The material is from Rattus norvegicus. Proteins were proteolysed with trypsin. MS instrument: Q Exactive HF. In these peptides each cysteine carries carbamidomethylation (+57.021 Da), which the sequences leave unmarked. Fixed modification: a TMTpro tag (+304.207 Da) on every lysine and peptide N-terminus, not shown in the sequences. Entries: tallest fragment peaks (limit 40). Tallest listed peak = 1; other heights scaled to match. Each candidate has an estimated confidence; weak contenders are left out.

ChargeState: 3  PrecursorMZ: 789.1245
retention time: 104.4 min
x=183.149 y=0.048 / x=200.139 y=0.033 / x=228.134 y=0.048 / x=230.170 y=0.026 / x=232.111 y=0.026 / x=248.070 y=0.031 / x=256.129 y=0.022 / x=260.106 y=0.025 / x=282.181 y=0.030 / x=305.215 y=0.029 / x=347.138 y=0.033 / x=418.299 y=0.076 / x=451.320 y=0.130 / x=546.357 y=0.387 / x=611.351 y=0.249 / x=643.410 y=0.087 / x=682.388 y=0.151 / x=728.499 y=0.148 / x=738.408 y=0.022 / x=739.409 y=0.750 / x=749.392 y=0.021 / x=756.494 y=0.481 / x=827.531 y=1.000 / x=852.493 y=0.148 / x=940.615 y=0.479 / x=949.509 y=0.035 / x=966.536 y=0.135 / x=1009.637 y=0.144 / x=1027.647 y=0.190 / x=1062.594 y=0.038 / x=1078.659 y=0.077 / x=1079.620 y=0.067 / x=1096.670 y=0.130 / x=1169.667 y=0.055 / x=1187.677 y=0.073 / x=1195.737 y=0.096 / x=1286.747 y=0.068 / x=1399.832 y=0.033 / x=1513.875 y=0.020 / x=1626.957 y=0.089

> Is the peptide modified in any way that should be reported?
None to report.

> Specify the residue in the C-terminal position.
Lysine, symbol K.

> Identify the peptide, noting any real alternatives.
  LQPIALSCVLNIGACK [0.99]

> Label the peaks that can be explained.
200.139	internal LN-CO
228.134	internal LN
232.111	internal CV-CO
248.070	internal SC
260.106	internal CV
282.181	internal PIA
305.215	cleaved tag
347.138	internal SCV
418.299	b1
451.320	y1
546.357	b2
611.351	y2
643.410	b3
682.388	y3
728.499	a4
739.409	y4
756.494	b4
827.531	b5
852.493	y5
940.615	b6
949.509	y6-NH3
966.536	y6
1009.637	b7-H2O
1027.647	b7
1062.594	y7-NH3
1079.620	y7
1169.667	b8-H2O
1187.677	b8
1286.747	b9
1399.832	b10
1513.875	b11
1626.957	b12

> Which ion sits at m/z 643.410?
That's b3 at m/z 643.410, in other words the first 3 residues (LQP), charge 1+.

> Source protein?
Peptidyl-prolyl cis-trans isomerase D (Ppid, Q6DGG0), residues 268 to 283 (other genes whose proteins hold it: 1).

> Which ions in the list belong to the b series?
b1, b2, b3, b4, b5, b6, b7, b8, b9, b10, b11 and b12.